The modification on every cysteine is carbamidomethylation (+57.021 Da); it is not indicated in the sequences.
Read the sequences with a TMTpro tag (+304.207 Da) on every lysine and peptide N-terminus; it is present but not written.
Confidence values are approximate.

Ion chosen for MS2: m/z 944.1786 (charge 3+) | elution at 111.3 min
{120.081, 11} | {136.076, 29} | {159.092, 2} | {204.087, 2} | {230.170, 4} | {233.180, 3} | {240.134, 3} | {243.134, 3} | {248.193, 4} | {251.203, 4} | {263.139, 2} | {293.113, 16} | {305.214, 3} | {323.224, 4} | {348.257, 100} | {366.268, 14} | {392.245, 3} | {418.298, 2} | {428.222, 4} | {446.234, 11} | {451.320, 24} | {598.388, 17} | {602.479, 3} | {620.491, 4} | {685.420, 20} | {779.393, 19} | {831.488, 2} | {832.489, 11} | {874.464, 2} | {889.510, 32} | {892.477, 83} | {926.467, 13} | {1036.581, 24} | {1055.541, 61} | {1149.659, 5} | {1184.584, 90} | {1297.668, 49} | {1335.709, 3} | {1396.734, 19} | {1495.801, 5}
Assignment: MVDELYELVVDAIFGFSFK
Reliability: 99%
Also possible: none close
Modifications: only the fixed ones
Precursor mass error: -0.7 ppm
Intensity explained: 73%
Cleavages seen: 14 of 18
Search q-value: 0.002
Precursor neutral mass: 2829.514 Da
Peptide ends: one end was not made by the enzyme
Order not fixed by the main ion series: M1-E4, D11-A12
Annotated peaks:
Imm-F: 120.081
Imm-Y: 136.076
internal-EL: 243.134
internal-YE: 293.113
tag ion: 305.214
y(1): 451.320
y(2): 598.388
y(3): 685.420
b(4): 779.393
y(4): 832.489
b(5)-H2O: 874.464
y(5): 889.510
b(5): 892.477
y(6): 1036.581
b(6): 1055.541
y(7): 1149.659
b(7): 1184.584
b(8): 1297.668
b(9): 1396.734
b(10): 1495.801

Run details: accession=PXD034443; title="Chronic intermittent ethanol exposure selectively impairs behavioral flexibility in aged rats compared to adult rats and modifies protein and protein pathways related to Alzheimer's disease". Sample: Rattus norvegicus. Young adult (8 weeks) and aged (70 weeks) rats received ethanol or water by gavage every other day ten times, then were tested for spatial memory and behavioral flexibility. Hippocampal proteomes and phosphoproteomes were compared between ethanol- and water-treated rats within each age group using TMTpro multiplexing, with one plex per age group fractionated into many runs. Sample details: material: hippocampus; time: young adult (8 weeks old at start); tmt mix: ethanol gavage and water gavage rats; fraction: 1. The digesting enzyme was trypsin. Analysis was carried out on Q Exactive HF.